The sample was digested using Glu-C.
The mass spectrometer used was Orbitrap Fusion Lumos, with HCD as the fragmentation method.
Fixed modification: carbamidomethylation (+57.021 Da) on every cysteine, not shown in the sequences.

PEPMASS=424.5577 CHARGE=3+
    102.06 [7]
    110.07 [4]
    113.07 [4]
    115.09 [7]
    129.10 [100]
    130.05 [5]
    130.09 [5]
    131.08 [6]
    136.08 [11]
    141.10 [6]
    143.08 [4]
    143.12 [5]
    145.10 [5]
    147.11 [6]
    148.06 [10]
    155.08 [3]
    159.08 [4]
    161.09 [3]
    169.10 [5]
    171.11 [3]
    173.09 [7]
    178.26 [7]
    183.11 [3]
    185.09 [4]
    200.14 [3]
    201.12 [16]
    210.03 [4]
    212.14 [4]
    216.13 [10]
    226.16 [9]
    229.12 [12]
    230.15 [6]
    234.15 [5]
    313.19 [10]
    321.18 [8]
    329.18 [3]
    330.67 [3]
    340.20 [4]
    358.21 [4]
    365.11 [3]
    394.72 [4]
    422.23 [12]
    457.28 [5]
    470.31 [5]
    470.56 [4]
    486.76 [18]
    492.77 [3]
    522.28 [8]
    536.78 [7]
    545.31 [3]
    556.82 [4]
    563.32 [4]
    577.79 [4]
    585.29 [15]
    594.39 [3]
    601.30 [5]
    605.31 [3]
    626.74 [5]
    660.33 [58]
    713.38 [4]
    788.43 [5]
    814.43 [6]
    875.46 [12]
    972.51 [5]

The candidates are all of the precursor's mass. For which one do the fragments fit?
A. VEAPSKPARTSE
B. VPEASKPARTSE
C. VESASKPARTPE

Choose A, VEAPSKPARTSE. Ion types: b and y; matched: 10 for A, 6 for B and 3 for C.

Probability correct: 99%
Peak identities:
102.06  imm(E)
130.05  y1-H2O
148.06  y1
201.12  a2
229.12  b2
313.19  internal PSK
330.67  y6++
394.72  y7++
486.76  y9++
522.28  y10++
577.79  y11-H2O++
660.33  y6
788.43  y7
875.46  y8
972.51  y9